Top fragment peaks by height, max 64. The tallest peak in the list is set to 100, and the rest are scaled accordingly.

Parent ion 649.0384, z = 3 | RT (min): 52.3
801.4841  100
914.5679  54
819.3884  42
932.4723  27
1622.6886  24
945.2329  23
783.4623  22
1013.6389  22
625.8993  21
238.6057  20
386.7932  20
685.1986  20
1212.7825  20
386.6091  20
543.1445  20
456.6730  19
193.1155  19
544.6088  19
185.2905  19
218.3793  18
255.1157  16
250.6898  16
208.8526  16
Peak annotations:
801.4841 y(9)
914.5679 y(10)
819.3884 b(8)
932.4723 b(9)
1013.6389 y(11)
Candidate sequences:
  TTAEYPVGIVLGTGLGGLVK (confidence 0.60)
Neutral mass: 1944.093 Da

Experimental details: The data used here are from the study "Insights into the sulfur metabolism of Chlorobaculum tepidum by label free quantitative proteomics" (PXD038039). Species of origin: Chlorobaculum tepidum TLS. The sample: material: extracellular sulfur globules; time: 40 hours post incubation. Proteolysis: trypsin. Which fragmentation method? HCD.